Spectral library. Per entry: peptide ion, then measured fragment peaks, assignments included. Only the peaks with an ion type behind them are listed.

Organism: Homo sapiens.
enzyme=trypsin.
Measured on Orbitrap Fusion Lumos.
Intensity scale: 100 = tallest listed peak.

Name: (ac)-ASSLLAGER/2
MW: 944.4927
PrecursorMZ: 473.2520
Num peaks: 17
102.055 4 E immonium
114.055 8 b1
175.118 25 y1
183.077 5 b2-H2O
201.088 6 b2
270.108 34 b3-H2O
288.118 15 b3
344.153 8 y3-NH3
361.182 26 y3
383.191 22 b4-H2O
401.202 9 b4
432.220 48 y4
545.304 100 y5
658.387 22 y6
728.394 10 y7-NH3
745.422 14 y7
832.455 7 y8
Estimated confidence: 99%

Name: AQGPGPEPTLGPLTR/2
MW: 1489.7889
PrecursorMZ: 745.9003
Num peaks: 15
175.118 8 y1
200.103 11 b2
381.176 10 int(PGPE)
427.758 9 y8²⁺
543.326 20 y5
617.842 32 y12²⁺
637.346 8 y13-H2O²⁺
646.352 39 y13²⁺
737.394 7 parent-NH3²⁺
854.508 100 y8
983.547 7 y9
1080.603 37 y10
1137.624 27 y11
1234.676 14 y12
1291.697 28 y13
Estimated confidence: 99%

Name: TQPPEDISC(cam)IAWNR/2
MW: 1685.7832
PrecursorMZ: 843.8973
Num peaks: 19
159.090 4 W immonium
175.119 13 y1
199.107 5 int(PE-CO)
201.123 7 int(IS)
227.103 5 int(PE)
230.113 20 b2
342.130 9 int(PED)
439.183 13 int(PPED)
546.280 11 y4
680.817 7 y11²⁺
729.346 85 y12²⁺
729.846 100 y12²⁺ 13C
819.389 7 y6
906.424 28 y7
1019.507 11 y8
1134.540 11 y9
1263.579 13 y10
1360.626 26 y11
1457.685 34 y12
Estimated confidence: 99%

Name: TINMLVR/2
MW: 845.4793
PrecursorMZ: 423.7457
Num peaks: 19
175.118 16 y1
185.164 1 int(LV-CO)
187.144 100 a2
197.127 1 b2-H2O
213.159 1 int(LV)
215.139 8 b2
218.096 3 int(NM-CO)
228.134 2 int(IN)
246.090 5 int(NM)
257.160 3 y2-NH3
274.187 4 y2
329.182 3 b3
359.174 6 int(INM)
370.244 3 y3-NH3
387.271 8 y3
518.310 12 y4
615.326 9 y5-NH3
632.352 91 y5
745.436 3 y6
Estimated confidence: 99%